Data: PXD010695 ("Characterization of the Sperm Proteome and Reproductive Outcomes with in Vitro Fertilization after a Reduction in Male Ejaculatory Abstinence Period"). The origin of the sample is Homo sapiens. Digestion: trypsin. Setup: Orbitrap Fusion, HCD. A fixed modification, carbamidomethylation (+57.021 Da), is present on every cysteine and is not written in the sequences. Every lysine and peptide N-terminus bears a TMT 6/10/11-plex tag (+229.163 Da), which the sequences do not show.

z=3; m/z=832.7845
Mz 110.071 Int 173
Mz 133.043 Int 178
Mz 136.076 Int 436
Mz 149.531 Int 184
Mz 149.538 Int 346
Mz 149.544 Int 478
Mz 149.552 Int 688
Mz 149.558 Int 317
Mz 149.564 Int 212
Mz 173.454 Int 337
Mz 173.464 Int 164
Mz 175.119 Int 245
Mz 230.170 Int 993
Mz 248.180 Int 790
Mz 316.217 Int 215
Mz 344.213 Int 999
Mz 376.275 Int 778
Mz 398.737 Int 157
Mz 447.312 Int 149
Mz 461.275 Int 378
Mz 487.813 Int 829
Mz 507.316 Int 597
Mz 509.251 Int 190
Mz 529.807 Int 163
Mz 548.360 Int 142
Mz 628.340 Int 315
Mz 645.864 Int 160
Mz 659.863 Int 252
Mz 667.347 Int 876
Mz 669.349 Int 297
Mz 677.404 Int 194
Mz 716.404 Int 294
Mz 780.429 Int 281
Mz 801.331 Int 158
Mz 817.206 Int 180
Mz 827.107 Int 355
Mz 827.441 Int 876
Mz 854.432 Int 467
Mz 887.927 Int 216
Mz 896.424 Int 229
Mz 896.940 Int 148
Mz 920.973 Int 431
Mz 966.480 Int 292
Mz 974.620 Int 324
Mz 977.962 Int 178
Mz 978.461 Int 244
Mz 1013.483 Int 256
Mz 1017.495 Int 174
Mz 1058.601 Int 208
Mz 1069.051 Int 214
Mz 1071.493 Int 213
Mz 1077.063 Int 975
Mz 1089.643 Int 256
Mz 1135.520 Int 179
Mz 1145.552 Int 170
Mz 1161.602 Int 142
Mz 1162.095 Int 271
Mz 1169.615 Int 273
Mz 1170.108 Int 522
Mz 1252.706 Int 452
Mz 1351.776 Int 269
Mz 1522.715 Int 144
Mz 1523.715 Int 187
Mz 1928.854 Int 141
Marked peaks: 136.076 imm Y, 175.119 y1, 230.170 intact tag, 316.217 a1, 344.213 b1, 487.813 y6²⁺, 669.349 b5, 827.107 prec-NH3³⁺, 827.441 prec-NH3³⁺ 13C, 854.432 b7, 974.620 y6, 1017.495 b8, 1077.063 y17²⁺, 1089.643 y7, 1145.552 b9, 1161.602 b17²⁺, 1162.095 b17²⁺ 13C, 1252.706 y8, 1351.776 y9, 1522.715 b12, 1523.715 b12 13C
Matches:
#1 NPGGNANYQVYDSLELKR - 0.99
Modified residues: only the fixed ones; Error: +5.7 ppm; Bond coverage: 9 of 17; Protein match: Uncharacterized protein SPEM2 (SPEM2, Q0P670); Measured neutral mass: 2495.332 Da